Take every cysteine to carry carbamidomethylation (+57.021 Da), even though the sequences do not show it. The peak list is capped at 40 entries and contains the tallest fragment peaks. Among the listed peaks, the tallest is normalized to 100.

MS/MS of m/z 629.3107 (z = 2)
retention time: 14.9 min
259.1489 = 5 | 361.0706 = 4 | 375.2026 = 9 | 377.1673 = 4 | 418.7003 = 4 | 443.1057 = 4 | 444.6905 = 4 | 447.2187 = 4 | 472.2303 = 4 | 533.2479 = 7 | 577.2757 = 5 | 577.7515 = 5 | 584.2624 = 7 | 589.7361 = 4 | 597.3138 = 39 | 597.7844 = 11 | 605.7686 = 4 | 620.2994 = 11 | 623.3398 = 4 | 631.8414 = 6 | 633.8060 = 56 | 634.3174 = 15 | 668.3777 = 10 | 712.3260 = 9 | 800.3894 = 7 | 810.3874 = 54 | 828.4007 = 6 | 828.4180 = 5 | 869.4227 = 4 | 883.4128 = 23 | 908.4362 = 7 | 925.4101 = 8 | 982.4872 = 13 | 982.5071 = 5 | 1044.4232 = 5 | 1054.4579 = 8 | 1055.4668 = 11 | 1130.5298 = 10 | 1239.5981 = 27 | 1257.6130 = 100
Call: KM(ox)VSSYVGENK
Probability correct: 0.90
Chemical formula: C53H88N14O19S | Theoretical neutral mass: 1256.6071 Da | Explained intensity: 39% | Bond coverage: 4 of 10 | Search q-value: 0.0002
Fragment matches: 375.2026: b(3)+; 447.2187: y(4)+; 597.3138: parent-CH4SO++; 620.2994: parent-H2O++; 712.3260: b(6)+; 883.4128: y(8)+; 982.4872: y(9)+; 1257.6130: parent+

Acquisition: Sample origin: Caulobacter vibrioides NA1000. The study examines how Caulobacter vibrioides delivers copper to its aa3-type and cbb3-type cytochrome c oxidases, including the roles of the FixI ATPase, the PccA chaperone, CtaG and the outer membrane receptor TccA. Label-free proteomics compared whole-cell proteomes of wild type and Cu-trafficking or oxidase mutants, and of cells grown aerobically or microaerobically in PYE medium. Experimental condition: strain: NA1000; material: whole cells. The proteins had been digested by trypsin. Measured on timsTOF Pro.